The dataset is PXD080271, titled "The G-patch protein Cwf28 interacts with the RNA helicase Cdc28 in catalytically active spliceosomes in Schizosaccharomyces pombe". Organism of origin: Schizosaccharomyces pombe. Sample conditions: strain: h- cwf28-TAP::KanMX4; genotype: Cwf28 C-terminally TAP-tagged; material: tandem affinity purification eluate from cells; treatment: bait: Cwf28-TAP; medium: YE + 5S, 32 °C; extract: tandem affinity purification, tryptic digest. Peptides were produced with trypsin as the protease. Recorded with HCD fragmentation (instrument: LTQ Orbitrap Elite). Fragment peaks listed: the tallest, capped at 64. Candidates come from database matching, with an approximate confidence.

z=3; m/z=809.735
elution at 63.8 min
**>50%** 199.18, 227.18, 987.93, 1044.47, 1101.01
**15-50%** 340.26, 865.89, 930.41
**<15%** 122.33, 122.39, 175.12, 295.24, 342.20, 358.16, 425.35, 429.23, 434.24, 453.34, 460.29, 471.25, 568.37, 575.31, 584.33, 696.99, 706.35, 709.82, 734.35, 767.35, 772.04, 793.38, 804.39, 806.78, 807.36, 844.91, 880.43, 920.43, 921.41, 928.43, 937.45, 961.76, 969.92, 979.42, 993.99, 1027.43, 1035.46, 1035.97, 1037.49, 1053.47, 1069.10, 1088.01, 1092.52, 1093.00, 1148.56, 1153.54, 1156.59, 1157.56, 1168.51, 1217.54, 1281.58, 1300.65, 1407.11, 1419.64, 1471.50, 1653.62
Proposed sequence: ILILDEPTNHLDMESMDALTR (confidence 0.99)
PTMs: none; Elemental formula: C103H171N27O36S2; Backbone bonds with an ion: 14 of 20; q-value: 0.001; Measured neutral mass: 2426.183 Da
Annotation:
| m/z | ion |
|---|---|
| 175.12 | y1 |
| 199.18 | a2 |
| 227.18 | b2 |
| 340.26 | b3 |
| 342.20 | internal ILD |
| 358.16 | internal LDE |
| 425.35 | a4 |
| 453.34 | b4 |
| 460.29 | y4 |
| 471.25 | internal ILDE |
| 568.37 | b5 |
| 575.31 | y5 |
| 706.35 | y6 |
| 709.82 | y12++ |
| 734.35 | y19+++ |
| 772.04 | y20+++ |
| 793.38 | y7 |
| 865.89 | y15++ |
| 921.41 | y16-H2O++ |
| 930.41 | y16++ |
| 979.42 | y17-NH3++ |
| 987.93 | y17++ |
| 1035.46 | y9-H2O |
| 1044.47 | y18++ |
| 1053.47 | y9 |
| 1101.01 | y19++ |
| 1157.56 | y20++ |
| 1281.58 | y11 |